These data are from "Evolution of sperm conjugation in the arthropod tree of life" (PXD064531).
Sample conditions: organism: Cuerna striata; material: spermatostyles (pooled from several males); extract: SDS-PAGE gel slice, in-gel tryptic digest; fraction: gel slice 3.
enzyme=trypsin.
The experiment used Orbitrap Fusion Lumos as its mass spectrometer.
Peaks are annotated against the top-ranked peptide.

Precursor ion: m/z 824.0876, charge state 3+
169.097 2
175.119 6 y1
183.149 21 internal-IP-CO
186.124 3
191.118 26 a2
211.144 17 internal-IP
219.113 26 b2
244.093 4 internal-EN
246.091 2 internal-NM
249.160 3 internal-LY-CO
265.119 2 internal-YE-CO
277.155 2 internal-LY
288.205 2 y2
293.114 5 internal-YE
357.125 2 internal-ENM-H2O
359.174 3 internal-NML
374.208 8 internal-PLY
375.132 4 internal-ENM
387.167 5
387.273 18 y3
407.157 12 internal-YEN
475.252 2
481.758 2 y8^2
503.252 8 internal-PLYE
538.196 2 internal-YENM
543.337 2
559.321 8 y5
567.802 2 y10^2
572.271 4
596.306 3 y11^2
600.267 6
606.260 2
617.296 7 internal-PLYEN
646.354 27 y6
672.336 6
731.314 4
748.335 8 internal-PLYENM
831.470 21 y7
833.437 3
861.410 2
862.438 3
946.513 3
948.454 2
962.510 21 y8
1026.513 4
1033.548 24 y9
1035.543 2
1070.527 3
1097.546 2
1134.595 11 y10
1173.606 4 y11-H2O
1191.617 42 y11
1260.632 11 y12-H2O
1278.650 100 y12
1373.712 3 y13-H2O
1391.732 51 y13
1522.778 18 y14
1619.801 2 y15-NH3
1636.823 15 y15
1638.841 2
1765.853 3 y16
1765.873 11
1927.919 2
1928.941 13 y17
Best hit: AFIPLYENMLSGTAMK(cam)SGDVLR
Chance of being right: 90%
Modifications: carbamidomethylation on K16 | Elemental formula: C109H176N28O33S2 | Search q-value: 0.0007 | Protein: Cytosol aminopeptidase (g.23098, A0A1B6G7K8) | Residues: 317-338 | Neutral mass: 2469.241 Da